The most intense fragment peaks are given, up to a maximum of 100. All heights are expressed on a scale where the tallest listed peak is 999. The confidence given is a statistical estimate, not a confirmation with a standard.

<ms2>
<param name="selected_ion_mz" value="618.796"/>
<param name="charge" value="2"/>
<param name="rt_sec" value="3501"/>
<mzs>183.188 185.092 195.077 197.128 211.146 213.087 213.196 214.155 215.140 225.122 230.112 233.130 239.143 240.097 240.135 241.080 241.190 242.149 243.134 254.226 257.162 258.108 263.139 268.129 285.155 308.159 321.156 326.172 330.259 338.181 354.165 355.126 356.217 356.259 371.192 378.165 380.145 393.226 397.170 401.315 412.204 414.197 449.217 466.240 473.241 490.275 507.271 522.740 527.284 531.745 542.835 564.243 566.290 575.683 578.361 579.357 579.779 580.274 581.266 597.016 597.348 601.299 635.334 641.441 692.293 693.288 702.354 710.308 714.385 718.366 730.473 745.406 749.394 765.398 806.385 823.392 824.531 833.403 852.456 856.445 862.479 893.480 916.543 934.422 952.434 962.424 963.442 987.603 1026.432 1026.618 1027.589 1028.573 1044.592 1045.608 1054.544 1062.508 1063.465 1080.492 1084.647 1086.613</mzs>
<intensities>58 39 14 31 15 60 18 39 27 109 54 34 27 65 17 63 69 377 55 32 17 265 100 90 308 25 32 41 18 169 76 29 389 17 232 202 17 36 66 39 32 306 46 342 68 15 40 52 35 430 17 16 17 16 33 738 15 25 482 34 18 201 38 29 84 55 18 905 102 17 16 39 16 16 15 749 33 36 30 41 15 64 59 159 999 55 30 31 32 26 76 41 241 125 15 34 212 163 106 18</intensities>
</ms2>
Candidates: {"(carb)-LQELEDQYR": 0.99}
Modified residues: carbamylation on the N-terminus | Monoisotopic mass: 1235.5782 Da | Explained intensity: 59% | Backbone bonds with an ion: 7 of 8 | From protein: Kinesin-like protein KIF1A (KIF1A, Q12756) | Residues: 642-650 | Measured neutral mass: 1235.577 Da | Residues whose order the peaks leave open: Y8-R9
Fragment ions: 952.434 -> y7 | 710.308 -> y5 | 823.392 -> y6 | 581.266 -> y4 | 531.745 -> y8-H2O++ | 466.240 -> y3 | 285.155 -> b2 | 414.197 -> b3 | 258.108 -> int. QE | 371.192 -> int. QEL | 1063.465 -> y8-NH3 | 338.181 -> y2 | 1080.492 -> y8 | 934.422 -> y7-H2O | 225.122 -> int. EL-H2O | 268.129 -> b2-NH3 | 692.293 -> y5-H2O | 397.170 -> b3-NH3 | 240.097 -> int. QE-H2O | 693.288 -> y5-NH3 | 243.134 -> int. EL | 230.112 -> int. QE-CO | 449.217 -> y3-NH3 | 527.284 -> b4 | 412.204 -> y6++ | 321.156 -> y2-NH3 | 215.140 -> int. EL-CO | 257.162 -> a2 | 564.243 -> y4-NH3

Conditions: This sample is of Homo sapiens origin. Sample details: strain: BT-474; material: cultured breast cancer cells; extract: full proteome, hydrophilic strong anion exchange fractionation; fraction: 20. Peptides were produced with trypsin as the protease. MS/MS fragmentation: HCD.